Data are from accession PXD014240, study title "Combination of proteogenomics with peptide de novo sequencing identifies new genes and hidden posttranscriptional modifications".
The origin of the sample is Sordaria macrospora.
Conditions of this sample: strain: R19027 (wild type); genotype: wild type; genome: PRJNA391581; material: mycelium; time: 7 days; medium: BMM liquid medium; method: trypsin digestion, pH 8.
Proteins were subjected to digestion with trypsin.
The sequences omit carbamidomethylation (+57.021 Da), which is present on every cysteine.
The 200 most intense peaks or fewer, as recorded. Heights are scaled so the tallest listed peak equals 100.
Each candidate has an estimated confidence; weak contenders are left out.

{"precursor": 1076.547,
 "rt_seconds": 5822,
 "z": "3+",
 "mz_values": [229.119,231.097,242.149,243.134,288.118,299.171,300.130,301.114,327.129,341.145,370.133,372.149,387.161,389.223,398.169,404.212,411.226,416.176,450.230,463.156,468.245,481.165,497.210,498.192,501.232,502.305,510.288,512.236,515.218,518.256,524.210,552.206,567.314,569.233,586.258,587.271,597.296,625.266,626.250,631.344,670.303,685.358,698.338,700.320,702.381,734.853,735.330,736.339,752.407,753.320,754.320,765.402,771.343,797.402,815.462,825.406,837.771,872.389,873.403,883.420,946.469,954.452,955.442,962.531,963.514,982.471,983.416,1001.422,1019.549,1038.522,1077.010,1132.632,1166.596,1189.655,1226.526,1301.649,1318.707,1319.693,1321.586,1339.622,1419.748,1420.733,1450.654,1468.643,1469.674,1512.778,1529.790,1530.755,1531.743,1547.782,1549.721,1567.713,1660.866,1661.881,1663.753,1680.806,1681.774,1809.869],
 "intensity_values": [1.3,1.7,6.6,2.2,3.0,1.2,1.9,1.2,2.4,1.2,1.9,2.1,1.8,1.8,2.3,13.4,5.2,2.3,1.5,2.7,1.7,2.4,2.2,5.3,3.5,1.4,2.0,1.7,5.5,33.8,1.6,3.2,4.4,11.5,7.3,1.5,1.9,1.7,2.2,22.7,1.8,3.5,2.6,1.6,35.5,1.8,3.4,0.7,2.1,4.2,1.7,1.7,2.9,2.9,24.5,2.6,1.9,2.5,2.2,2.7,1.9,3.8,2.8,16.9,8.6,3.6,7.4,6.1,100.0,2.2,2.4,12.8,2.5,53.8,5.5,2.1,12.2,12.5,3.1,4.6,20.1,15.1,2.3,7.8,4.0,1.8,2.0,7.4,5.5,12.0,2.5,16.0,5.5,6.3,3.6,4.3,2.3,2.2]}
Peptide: GNQSGAAGGATEGPALEVIQTEGLGFLAINGEAK (prob. 99%)
Calculated monoisotopic mass: 3226.6106 Da
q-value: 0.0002
Taxon: Sordaria macrospora
Cleavage: one end was not made by the enzyme
Stretches of unproven order: G1-Q3, G5-A6, G8-A10, G13-A15, G31-K34
Fragment ions:
229.119: internal EV
231.097: internal TE
242.149: internal IQ
243.134: internal LE
288.118: internal TEG
299.171: internal AIN
300.130: b3+
301.114: internal NGE
370.133: b4-NH3+
372.149: internal NGEA
387.161: b4+
404.212: y4+
411.226: internal PALE
416.176: internal QTEG
497.210: b6-H2O+
498.192: b6-NH3+
501.232: y5-NH3+
510.288: y10++
515.218: b6+
518.256: y5+
569.233: b7-NH3+
586.258: b7+
625.266: b8-H2O+
626.250: b8-NH3+
631.344: y6+
685.358: y7-NH3+
702.381: y7+
753.320: b10-H2O+
754.320: b10-H2O+ isotope
765.402: y15-H2O++
771.343: b10+
815.462: y8+
872.389: b11+
962.531: y9+
983.416: b12-H2O+
1001.422: b12+
1019.549: y10+
1132.632: y11+
1189.655: y12+
1226.526: b15+
1301.649: y13-NH3+
1318.707: y13+
1321.586: b16-H2O+
1339.622: b16+
1419.748: y14+
1450.654: b17-H2O+
1468.643: b17+
1529.790: y15-H2O+
1530.755: y15-NH3+
1547.782: y15+
1549.721: b18-H2O+
1567.713: b18+
1660.866: y16+
1661.881: y16+ isotope
1680.806: b19+